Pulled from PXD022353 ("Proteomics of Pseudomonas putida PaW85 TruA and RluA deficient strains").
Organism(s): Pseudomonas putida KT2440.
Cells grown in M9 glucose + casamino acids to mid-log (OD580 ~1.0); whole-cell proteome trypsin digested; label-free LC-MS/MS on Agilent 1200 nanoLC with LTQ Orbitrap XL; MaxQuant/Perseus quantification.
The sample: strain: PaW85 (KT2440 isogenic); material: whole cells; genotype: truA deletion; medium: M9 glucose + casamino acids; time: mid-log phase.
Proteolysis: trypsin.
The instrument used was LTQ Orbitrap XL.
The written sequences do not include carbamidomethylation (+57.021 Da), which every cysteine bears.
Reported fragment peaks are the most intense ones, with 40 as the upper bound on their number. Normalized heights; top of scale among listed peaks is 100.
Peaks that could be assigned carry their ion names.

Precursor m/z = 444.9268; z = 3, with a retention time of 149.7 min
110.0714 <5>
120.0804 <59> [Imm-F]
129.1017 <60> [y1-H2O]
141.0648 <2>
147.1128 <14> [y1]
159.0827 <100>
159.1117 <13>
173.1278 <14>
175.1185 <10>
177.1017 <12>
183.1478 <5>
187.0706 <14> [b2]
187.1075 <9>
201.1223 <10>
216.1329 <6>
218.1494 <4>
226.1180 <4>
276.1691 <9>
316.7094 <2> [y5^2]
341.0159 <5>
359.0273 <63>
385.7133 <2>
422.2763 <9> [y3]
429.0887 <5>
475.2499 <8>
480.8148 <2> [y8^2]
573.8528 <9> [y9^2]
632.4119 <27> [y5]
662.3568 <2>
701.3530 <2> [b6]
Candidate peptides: {"DAWSKLPIFKK": "very high"}
Formula: C65H101N15O15 | Error: -1.2 ppm | Intensity explained: 41% | Backbone bonds with an ion: 5 of 10 | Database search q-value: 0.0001 | Protein's organism: Pseudomonas putida